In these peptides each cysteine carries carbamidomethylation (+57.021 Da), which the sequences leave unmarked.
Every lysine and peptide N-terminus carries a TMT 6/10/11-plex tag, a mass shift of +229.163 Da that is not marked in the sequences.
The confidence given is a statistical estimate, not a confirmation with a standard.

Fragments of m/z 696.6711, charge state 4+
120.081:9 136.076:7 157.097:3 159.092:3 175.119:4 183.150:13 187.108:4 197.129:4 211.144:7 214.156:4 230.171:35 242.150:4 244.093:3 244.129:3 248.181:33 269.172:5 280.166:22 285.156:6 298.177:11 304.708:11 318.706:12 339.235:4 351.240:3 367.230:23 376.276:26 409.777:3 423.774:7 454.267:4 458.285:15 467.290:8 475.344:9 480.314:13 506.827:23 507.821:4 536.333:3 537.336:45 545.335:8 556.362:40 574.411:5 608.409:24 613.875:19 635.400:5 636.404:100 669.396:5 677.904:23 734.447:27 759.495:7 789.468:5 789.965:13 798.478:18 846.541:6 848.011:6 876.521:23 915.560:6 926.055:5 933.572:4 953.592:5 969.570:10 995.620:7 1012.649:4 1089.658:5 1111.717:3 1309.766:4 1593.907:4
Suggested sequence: HLGVPLSVGVQLQDVPRGQVVK
Certainty: confident, 99%
Other contenders: none close
Elemental formula: C120[13C]8H217N33[15N]2O33
Calculated monoisotopic mass: 2782.6587 Da
Precursor error: -1.2 ppm
Cleavages seen: 18 of 21
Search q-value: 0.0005
Cleavage: one end was not made by the enzyme
Order taken from the database: P5-L6, P16-R17, G18-Q19
Ion assignments: 157.097 GV internal, 183.150 PL-CO internal, 187.108 SV internal, 197.129 VP internal, 211.144 PL internal, 214.156 QL-CO internal, 230.171 intact tag, 242.150 QL internal, 244.093 QD internal, 244.129 SVG internal, 269.172 b3(2+), 280.166 PLS-H2O internal, 285.156 GVQ internal, 298.177 PLS internal, 318.706 b4(2+), 339.235 a1, 367.230 b1, 376.276 y1, 423.774 b6(2+), 454.267 PLSVG internal, 458.285 b7-H2O(2+), 467.290 b7(2+), 475.344 y2, 480.314 b2, 506.827 y7(2+), 507.821 b8-H2O(2+), 536.333 b9-H2O(2+), 537.336 b3, 545.335 b9(2+), 556.362 y8(2+), 574.411 y3, 608.409 a4, 613.875 y9(2+), 636.404 b4, 669.396 y10-NH3(2+), 677.904 y10(2+), 734.447 y11(2+), 759.495 y5, 789.468 y12-H2O(2+), 789.965 y12-NH3(2+), 798.478 y12(2+), 846.541 b6, 848.011 y13(2+), 876.521 y14(2+), 915.560 b7-H2O, 926.055 y15(2+), 933.572 b7, 969.570 y16(2+), 995.620 y7-NH3, 1012.649 y7, 1089.658 b9, 1111.717 y8

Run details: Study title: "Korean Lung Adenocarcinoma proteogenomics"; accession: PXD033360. Sample source (organism): Homo sapiens. Recorded for this sample: material: lung tissue; clinical group: never-smoker lung adenocarcinoma without EGFR or ALK alteration; extract: tryptic peptides, high-pH reversed-phase fraction, global proteome; fraction: 20. The peptides come from proteins digested with trypsin. Note that the data were acquired on Q Exactive with HCD fragmentation.